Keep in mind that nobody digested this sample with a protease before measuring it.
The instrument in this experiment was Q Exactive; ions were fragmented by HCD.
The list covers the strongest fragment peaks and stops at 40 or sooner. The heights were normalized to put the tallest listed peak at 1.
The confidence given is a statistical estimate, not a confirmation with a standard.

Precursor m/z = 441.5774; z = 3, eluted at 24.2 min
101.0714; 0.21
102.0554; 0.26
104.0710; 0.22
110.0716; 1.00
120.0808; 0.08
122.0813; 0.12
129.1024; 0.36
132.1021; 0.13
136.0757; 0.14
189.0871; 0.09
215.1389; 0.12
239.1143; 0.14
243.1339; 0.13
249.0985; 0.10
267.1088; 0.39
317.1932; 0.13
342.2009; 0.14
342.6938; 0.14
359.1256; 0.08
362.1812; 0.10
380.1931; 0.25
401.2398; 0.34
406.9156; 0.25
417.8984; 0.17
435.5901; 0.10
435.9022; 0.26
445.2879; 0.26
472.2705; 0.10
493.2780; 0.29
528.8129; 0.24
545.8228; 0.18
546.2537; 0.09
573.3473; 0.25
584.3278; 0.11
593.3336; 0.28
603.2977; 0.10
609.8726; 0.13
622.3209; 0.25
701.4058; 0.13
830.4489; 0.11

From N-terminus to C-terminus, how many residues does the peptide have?
Length: 11 residues.

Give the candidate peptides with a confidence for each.
HELLEQQKRAA
Certainty: 99%

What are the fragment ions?
317.1932  y3
445.2879  y4
573.3473  y5
701.4058  y6
830.4489  y7
472.2705  y8²⁺
528.8129  y9²⁺
593.3336  y10²⁺
267.1088  b2
380.1931  b3
493.2780  b4
622.3209  b5
342.6938  y6-NH3²⁺
584.3278  y10-H2O²⁺
249.0985  b2-H2O
362.1812  b3-H2O
239.1143  a2
435.9022  precursor-NH3³⁺
215.1389  internal EL-CO
243.1339  internal EL
101.0714  imm Q
102.0554  imm E
110.0716  imm H